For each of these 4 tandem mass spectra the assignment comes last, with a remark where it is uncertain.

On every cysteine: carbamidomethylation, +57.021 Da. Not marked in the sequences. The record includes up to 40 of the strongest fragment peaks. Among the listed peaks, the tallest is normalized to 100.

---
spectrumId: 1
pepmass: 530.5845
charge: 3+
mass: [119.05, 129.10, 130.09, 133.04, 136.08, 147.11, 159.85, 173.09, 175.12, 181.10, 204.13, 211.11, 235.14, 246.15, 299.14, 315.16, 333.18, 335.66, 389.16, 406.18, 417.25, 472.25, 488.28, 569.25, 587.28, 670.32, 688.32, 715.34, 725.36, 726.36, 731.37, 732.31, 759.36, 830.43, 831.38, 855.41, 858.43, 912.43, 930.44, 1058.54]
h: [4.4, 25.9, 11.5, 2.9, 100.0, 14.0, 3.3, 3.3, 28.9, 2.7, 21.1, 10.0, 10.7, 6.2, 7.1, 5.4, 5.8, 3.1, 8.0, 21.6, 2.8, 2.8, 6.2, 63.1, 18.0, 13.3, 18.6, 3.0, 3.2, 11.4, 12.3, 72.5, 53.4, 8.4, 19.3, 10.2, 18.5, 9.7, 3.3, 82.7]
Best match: LRSDDTAVYYCAR
Probability: 99%
Theoretical neutral mass: 1588.7304 Da
Explained peaks:
immonium C(cam): 133.04
immonium Y: 136.08
internal TA: 173.09
y1: 175.12
y2: 246.15
b6-H2O(2+): 335.66
y3-NH3: 389.16
y3: 406.18
b4: 472.25
y4: 569.25
b5: 587.28
b6-H2O: 670.32
b6: 688.32
a7: 731.37
y5: 732.31
b7: 759.36
a8: 830.43
y6: 831.38
b8: 858.43

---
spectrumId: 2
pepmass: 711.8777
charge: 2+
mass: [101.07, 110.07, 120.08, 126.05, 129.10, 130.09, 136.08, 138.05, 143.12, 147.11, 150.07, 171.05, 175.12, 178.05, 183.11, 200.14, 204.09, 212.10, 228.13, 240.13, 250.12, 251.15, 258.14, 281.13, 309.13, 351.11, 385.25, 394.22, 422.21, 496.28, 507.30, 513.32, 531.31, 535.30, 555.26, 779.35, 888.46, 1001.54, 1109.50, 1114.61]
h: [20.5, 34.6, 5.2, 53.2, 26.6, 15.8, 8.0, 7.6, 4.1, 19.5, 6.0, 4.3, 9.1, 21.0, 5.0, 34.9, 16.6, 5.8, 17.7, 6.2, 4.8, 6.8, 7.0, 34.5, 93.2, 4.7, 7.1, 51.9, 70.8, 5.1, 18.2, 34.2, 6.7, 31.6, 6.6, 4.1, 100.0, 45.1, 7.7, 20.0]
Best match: GGGHILPYDQPLR
Probability: 99%
Theoretical neutral mass: 1421.7415 Da
Source protein: Probable serine carboxypeptidase CPVL (CPVL, Q9H3G5)
Protein positions: 445-457
Explained peaks:
immonium Q: 101.07
immonium H: 110.07
immonium Y: 136.08
y1: 175.12
internal HI: 251.15
a4: 281.13
b4: 309.13
y3: 385.25
a5: 394.22
b5: 422.21
y4-NH3: 496.28
a6: 507.30
y4: 513.32
b6: 535.30
y7: 888.46
y8: 1001.54
y9: 1114.61

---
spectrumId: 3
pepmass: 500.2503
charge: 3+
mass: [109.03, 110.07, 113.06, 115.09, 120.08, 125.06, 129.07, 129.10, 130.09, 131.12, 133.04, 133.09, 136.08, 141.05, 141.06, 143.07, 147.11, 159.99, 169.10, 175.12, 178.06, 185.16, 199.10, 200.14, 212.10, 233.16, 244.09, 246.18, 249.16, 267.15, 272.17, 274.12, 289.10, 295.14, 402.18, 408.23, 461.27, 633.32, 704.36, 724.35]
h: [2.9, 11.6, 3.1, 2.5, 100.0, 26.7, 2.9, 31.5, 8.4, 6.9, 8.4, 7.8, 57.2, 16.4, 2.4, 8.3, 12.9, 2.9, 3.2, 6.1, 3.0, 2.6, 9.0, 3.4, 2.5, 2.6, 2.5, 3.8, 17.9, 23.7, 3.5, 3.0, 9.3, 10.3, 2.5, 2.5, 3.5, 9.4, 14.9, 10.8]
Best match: FFLCQVAGDAKDK
Probability: 99%
Theoretical neutral mass: 1497.7286 Da
Source protein: Neural cell adhesion molecule 1 (NCAM1, P13591)
Protein positions: 38-50
Explained peaks:
immonium F: 120.08
internal AG: 129.07
y1-H2O: 129.10
y1-NH3: 130.09
immonium C(cam): 133.04
y1: 147.11
internal AK: 200.14
internal AGD: 244.09
a2: 267.15
internal LC: 274.12
internal CQ: 289.10
b2: 295.14
internal LCQ: 402.18
b3: 408.23
y4: 461.27
y6: 633.32
y7: 704.36

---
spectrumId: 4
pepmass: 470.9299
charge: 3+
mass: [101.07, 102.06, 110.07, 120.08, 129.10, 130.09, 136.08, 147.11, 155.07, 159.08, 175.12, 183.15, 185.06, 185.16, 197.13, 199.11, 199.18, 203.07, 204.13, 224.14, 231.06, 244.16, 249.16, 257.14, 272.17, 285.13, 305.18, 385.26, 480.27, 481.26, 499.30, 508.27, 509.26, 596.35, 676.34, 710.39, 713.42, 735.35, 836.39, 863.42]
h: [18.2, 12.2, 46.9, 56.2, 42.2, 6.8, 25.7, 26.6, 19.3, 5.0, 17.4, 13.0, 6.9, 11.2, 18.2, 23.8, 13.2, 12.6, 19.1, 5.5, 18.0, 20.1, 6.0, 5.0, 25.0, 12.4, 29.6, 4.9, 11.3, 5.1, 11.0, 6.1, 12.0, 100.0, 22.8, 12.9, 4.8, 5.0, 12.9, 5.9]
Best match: QLFHPEQLITGK
Probability: 40%
Other candidates: QIFHPEQLITGK (prob. 40%); something else (prob. 20%)
Mass alone cannot separate the I and L versions.
Explained peaks, assuming the first:
a1: 101.07
immonium E: 102.06
immonium H: 110.07
immonium F: 120.08
y1-H2O: 129.10
y1-NH3: 130.09
y1: 147.11
y2: 204.13
b2-H2O: 224.14
y3: 305.18
b4-H2O: 508.27
b4-NH3: 509.26
b6-NH3: 735.35
b7-NH3: 863.42

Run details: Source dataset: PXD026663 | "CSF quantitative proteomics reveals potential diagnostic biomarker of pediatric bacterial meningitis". The sample was obtained from Homo sapiens. The protein sample was treated with trypsin for digestion. Instrument used: Q Exactive. Fragment m/z values are singly charged equivalents where a charge could be assigned, and as recorded otherwise.